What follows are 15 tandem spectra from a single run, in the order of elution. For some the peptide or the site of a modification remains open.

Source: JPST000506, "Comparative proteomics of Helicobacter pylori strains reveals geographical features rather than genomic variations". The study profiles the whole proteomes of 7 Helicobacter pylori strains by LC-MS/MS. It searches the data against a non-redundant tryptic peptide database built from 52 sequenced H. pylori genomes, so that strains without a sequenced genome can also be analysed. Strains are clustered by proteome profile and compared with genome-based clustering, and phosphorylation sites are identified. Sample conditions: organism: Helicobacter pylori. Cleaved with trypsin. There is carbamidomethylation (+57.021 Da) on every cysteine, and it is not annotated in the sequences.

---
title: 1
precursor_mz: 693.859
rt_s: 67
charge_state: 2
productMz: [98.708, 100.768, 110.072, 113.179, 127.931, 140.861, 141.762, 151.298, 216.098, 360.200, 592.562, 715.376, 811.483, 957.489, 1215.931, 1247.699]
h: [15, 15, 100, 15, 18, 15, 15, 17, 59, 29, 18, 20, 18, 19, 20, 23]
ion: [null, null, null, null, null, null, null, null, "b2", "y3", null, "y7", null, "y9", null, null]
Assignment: SQLTNQANAVQGR
Reliability: probable
Monoisotopic mass: 1385.7011 Da | Share of listed intensity explained: 31% | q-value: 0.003

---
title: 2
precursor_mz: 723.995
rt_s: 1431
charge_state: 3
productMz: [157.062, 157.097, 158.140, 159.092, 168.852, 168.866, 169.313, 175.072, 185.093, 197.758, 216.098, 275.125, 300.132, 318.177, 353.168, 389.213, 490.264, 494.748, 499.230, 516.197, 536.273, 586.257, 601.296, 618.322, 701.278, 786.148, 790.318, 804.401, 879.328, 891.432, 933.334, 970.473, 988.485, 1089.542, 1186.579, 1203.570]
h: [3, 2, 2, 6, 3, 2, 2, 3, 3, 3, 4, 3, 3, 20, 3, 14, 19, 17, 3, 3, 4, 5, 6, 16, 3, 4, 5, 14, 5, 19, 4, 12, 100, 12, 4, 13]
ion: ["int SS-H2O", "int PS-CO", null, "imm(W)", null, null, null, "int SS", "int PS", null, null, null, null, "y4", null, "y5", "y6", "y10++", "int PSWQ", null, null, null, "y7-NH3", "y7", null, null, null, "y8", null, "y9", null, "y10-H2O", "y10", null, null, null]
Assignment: AKSSNGM[+15.9949]GSSTSAPSWQTAGGGK
Reliability: probable
Monoisotopic mass: 2168.9757 Da | Share of listed intensity explained: 75% | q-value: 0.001

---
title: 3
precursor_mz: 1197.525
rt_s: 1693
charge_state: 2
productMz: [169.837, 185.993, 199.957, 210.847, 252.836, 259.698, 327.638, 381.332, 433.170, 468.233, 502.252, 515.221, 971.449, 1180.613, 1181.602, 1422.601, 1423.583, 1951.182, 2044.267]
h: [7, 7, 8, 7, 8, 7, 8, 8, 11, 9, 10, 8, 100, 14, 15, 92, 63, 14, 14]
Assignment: unknown

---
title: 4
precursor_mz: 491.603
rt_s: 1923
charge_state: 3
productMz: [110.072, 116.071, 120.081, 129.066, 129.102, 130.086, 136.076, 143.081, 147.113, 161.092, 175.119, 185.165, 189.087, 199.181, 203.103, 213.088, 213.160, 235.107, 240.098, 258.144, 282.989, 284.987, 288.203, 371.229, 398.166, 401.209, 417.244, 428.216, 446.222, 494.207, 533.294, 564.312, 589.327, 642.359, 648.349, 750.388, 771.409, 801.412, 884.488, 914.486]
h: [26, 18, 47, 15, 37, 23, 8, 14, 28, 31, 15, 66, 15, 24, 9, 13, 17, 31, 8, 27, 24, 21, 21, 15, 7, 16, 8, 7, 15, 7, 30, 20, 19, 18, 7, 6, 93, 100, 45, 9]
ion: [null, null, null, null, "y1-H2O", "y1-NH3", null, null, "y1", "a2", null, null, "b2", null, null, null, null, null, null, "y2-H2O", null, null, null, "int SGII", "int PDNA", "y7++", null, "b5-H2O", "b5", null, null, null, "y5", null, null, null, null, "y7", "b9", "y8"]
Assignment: TSSGIIIPDNAKEK
Reliability: probable
Monoisotopic mass: 1471.7882 Da | Share of listed intensity explained: 41% | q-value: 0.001

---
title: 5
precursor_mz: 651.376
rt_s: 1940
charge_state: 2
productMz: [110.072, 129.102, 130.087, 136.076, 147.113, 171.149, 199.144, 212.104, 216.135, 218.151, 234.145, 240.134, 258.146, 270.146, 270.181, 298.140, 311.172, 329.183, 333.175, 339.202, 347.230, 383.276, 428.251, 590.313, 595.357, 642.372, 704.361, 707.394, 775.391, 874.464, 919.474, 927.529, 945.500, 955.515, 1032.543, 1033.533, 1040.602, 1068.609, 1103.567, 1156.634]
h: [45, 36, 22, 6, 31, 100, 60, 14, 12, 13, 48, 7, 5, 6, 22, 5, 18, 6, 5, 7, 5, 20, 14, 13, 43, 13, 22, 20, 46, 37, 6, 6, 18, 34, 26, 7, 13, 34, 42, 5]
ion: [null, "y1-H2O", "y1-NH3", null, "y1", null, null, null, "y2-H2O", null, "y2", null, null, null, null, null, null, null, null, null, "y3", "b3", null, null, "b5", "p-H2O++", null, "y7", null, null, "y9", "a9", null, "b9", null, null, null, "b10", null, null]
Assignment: LLRPN[+0.9840]TTSALSK
Reliability: probable
Monoisotopic mass: 1300.7351 Da | Share of listed intensity explained: 37% | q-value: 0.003

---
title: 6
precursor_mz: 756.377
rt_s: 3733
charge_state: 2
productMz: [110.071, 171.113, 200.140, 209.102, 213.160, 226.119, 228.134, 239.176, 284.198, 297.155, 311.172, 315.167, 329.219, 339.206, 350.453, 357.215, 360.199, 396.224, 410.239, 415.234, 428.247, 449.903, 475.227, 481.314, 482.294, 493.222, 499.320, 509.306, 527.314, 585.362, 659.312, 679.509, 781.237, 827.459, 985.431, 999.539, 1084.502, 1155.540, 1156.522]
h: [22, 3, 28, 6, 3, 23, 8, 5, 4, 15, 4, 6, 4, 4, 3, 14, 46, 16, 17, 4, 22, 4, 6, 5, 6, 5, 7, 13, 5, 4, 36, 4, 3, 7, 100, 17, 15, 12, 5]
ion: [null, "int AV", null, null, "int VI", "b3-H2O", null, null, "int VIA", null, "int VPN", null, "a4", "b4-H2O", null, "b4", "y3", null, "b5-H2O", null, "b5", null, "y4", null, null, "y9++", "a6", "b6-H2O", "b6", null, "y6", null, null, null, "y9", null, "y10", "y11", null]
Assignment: GSVIAVPNDPSN[+0.9840]QGR
Reliability: probable
Monoisotopic mass: 1510.7376 Da | Share of listed intensity explained: 68% | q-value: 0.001

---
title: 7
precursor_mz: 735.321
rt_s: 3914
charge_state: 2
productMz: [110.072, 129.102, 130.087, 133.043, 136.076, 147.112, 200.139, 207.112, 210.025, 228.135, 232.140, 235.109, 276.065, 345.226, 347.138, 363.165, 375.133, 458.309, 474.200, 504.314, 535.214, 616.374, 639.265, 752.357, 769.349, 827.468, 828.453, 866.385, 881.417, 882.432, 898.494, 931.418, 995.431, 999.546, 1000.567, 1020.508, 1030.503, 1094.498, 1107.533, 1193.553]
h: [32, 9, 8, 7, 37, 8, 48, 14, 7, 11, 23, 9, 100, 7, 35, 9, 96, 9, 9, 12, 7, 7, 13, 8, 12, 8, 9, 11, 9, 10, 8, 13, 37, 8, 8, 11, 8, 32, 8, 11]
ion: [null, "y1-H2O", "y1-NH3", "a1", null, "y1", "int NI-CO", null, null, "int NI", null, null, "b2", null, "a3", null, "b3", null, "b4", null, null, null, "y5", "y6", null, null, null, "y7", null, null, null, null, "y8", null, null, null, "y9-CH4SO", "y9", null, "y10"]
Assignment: CDVVENIDEM[+15.9949]TK picked at isotope +1
Reliability: secure
Monoisotopic mass: 1467.6221 Da | Share of listed intensity explained: 62% | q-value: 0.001

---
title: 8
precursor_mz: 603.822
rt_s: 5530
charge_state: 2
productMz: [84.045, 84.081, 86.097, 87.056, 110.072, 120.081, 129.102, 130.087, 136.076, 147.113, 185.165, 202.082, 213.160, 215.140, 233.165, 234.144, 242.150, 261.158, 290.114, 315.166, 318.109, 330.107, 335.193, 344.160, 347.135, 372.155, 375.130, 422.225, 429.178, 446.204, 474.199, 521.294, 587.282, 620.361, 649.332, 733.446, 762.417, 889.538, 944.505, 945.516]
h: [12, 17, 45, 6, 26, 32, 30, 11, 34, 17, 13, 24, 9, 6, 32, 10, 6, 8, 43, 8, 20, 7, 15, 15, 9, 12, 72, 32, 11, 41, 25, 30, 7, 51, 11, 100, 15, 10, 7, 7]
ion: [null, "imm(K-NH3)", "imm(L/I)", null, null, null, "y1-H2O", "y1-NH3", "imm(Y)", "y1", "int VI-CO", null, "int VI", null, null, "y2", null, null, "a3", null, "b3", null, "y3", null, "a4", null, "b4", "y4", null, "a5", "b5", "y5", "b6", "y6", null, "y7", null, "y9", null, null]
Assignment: N[-17.0265]GYGVIVVSTSK
Reliability: favoured

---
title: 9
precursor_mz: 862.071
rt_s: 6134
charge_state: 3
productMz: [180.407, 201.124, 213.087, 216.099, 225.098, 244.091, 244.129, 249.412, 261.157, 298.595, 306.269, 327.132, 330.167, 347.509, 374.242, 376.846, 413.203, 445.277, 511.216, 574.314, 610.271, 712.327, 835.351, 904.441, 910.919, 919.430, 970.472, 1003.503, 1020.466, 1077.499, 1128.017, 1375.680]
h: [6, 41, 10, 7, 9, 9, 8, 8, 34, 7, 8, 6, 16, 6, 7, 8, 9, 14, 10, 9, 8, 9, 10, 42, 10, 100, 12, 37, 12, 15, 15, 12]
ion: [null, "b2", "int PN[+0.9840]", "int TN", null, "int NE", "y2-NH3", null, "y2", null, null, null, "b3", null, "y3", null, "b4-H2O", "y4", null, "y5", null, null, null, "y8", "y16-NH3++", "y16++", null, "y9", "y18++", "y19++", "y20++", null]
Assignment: SLETNTTPN[+0.9840]HLNEEVSNEEALNK
Reliability: uncertain
Close rivals: SLETNTTPNHLN[+0.9840]EEVSNEEALNK - uncertain
The site of the modification is ambiguous.

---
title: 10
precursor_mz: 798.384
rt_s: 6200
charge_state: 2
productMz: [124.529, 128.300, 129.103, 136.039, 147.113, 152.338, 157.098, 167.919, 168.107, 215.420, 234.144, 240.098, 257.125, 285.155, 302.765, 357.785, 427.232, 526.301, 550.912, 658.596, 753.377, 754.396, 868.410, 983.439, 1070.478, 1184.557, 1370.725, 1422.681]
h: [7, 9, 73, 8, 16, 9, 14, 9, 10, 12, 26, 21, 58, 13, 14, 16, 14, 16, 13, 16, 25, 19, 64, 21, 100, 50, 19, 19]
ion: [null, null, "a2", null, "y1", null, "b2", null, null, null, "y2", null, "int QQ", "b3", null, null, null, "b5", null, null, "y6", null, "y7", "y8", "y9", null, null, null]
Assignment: GVQQLSDN[+0.9840]YENLSK
Reliability: probable
Close rivals: GVQQLSDNYEN[+0.9840]LSK - outside chance
The site of the modification is ambiguous.
Monoisotopic mass: 1594.7475 Da | Share of listed intensity explained: 61% | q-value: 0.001

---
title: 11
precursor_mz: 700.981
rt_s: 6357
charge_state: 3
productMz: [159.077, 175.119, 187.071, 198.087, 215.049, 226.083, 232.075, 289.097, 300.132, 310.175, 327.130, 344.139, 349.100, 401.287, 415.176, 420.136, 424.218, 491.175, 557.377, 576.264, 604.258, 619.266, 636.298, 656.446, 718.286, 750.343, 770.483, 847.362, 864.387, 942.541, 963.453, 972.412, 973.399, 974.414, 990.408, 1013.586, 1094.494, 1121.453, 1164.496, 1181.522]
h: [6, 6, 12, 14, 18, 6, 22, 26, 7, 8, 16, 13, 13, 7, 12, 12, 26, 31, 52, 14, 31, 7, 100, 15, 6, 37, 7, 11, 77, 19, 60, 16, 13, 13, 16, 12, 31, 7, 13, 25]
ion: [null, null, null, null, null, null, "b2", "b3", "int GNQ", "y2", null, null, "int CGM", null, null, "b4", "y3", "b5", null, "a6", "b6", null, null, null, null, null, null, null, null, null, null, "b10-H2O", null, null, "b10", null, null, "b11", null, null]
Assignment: ACGMAIGNQSMVNNPENYK picked at isotope +3
Reliability: favoured
Close rivals: ACGMAIGNQAM[+15.9949]VNNPENYK picked at isotope +3 - outside chance
Different peptides fit this precursor.

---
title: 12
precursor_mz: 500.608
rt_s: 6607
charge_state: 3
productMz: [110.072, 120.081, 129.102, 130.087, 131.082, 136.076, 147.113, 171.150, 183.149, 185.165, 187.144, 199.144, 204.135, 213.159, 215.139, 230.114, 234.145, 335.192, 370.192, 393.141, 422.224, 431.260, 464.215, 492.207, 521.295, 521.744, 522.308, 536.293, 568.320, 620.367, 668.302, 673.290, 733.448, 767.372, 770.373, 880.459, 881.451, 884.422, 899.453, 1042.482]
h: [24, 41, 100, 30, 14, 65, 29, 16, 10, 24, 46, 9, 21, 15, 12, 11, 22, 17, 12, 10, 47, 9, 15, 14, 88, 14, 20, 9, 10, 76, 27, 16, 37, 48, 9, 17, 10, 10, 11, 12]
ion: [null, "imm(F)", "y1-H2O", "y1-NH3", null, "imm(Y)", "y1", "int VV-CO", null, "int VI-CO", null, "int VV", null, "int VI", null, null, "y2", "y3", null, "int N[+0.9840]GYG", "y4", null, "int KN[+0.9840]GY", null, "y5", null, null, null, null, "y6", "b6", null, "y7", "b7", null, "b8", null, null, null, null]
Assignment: FKN[+0.9840]GYGVIVVSTSK
Reliability: probable
Monoisotopic mass: 1498.8031 Da | Share of listed intensity explained: 72% | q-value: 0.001

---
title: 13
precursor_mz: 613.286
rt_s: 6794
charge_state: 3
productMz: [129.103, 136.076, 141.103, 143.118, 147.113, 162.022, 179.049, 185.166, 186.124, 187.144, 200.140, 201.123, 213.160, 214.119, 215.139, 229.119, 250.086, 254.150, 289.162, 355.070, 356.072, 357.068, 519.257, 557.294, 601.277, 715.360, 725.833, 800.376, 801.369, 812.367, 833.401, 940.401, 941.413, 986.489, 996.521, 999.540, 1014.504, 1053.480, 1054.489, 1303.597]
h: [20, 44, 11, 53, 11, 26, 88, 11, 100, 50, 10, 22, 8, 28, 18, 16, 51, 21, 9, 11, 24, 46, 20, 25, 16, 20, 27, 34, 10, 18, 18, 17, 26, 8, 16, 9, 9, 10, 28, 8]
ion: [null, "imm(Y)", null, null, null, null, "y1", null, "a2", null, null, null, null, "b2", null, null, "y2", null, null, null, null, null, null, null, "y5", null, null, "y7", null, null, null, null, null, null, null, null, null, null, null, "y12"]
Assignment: NVSAYSTESVAQHTLAC
Reliability: probable
Monoisotopic mass: 1836.8312 Da | Share of listed intensity explained: 37% | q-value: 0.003

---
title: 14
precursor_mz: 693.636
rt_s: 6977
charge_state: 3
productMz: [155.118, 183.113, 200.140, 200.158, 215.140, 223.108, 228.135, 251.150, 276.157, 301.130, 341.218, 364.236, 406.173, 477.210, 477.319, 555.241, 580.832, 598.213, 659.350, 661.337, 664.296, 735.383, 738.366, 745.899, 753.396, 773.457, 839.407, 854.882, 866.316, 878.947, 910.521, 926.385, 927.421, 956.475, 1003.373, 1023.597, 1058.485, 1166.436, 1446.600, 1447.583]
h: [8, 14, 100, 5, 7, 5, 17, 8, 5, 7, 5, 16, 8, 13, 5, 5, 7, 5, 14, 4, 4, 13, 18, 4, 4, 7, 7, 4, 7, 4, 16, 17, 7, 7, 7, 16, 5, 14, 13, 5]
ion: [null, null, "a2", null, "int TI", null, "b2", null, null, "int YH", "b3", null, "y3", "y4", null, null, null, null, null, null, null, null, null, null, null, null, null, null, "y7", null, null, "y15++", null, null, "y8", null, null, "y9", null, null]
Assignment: NILENDTIYHCNDAHYS
Reliability: probable
Monoisotopic mass: 2077.8800 Da | Share of listed intensity explained: 46% | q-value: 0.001

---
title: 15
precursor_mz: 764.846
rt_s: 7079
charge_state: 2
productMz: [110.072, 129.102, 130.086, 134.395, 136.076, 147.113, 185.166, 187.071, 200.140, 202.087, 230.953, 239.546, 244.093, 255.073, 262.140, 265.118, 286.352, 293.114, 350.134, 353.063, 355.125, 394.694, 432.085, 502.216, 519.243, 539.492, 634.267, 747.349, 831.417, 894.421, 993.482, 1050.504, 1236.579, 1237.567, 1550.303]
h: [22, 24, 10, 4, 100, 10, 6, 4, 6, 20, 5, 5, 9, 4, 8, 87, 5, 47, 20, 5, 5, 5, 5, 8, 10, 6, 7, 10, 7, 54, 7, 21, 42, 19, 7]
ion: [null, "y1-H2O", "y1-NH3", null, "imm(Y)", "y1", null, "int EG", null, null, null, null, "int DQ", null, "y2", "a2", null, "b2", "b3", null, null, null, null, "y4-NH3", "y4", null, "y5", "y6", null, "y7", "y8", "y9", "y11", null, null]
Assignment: YEGEGVFLDQEN[+0.9840]K
Reliability: secure
Monoisotopic mass: 1527.6729 Da | Share of listed intensity explained: 78% | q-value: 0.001